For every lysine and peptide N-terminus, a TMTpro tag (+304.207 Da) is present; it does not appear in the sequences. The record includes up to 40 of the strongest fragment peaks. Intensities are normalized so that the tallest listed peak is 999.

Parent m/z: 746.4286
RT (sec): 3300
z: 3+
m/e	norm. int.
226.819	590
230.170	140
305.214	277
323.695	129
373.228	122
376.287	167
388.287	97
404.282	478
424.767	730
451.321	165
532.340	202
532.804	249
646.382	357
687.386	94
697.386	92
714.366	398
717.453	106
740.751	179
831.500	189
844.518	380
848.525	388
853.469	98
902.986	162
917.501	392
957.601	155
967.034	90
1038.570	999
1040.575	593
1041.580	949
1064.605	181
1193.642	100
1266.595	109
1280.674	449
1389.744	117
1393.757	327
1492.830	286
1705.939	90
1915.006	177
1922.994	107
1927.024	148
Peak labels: 451.321: y1 +K; 848.525: y5; 424.767: y5++; 1064.605: y7 +SE; 532.804: y7++; 1193.642: y8 +E; 1280.674: y9 +S; 1393.757: y10 +I; 697.386: y10++; 1492.830: y11 +V; 1705.939: y13 +NV; 853.469: y13++; 917.501: y14++ +Q; 404.282: b1 +V; 532.340: b2 +Q; 646.382: b3 +N; 844.518: b5 +VV; 957.601: b6 +I; 1389.744: b10; 831.500: y5-NH3; 376.287: a1; 740.751: precursor-NH3+++; 305.214: cleaved tag
Possible identities:
#1 VQNVVISESEPGSRK, near certain, 99%
Elemental formula: C84[13C]14H167N23[15N]4O31
Precursor mass error: -1.5 ppm
Matched intensity: 55%
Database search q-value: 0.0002
Protein: Pilus assembly protein PilO (pilO, Q6MPI8)
Position in protein: 157-171
Taxon: Bdellovibrio bacteriovorus
Order taken from the database: S9-E10, P11-R14

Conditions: This sample is of Bdellovibrio bacteriovorus HD100 origin. Conditions of this sample: strain: HD100 and K-12 MG1655; material: cell pellet; genotype: wild type; medium: Ca/HEPES buffer. The proteins had been digested by trypsin. Spectra from Orbitrap Fusion Lumos.